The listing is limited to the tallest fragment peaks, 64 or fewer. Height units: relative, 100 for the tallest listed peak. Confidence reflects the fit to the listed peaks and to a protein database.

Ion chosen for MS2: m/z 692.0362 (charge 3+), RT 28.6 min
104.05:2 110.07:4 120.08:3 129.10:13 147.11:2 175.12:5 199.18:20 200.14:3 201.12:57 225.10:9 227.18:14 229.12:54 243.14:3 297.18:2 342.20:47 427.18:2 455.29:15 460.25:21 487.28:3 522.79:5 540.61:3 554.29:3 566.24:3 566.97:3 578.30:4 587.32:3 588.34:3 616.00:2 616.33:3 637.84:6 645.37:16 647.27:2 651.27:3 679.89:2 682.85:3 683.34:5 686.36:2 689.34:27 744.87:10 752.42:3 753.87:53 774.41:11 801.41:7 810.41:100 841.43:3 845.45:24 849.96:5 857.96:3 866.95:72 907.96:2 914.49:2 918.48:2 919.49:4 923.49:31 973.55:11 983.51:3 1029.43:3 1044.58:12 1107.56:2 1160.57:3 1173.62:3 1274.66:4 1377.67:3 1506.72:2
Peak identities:
- 175.12: y1 +R
- 460.25: y4 +PTS
- 588.34: y5 +K
- 645.37: y6 +G
- 774.41: y7 +E
- 845.45: y8 +A
- 973.55: y9 +K
- 487.28: y9^2
- 1044.58: y10 +A
- 522.79: y10^2
- 1173.62: y11 +E
- 587.32: y11^2
- 1274.66: y12 +T
- 637.84: y12^2
- 1377.67: y13 +C
- 689.34: y13^2
- 1506.72: y14 +E
- 753.87: y14^2
- 810.41: y15^2 +L
- 866.95: y16^2 +I
- 923.49: y17^2 +I
- 616.00: y17^3
- 229.12: b2 +DI
- 342.20: b3 +I
- 455.29: b4 +I
- 578.30: y11-18^2
- 744.87: y14-18^2
- 801.41: y15-18^2
- 914.49: y17-18^2
- 201.12: a2
- 686.36: precursor-17^3
- 199.18: int(II-28)
- 200.14: int(AK)
- 227.18: int(II)
- 616.33: y17^3 13C
Candidate: DIIILECTEAKAEGKPTSR
Confidence: very high
Modifications: none; Chemical formula: C88H152N24O31S; Precursor mass error: +4.4 ppm; Bond coverage: 15 of 18; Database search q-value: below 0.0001; Protein's organism: Akkermansia muciniphila; Neutral mass: 2073.087 Da; Stretches of unproven order: D1-I2, P16-S18

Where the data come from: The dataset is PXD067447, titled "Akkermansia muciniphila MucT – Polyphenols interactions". Sample species: Akkermansia muciniphila ATCC BAA-835. The sample: strain: MucT (ATCC BAA-835); material: cells; medium: basal medium; treatment: vehicle control; time: 21 h. Protein cleavage by trypsin. Setup: Orbitrap Exploris 480, HCD.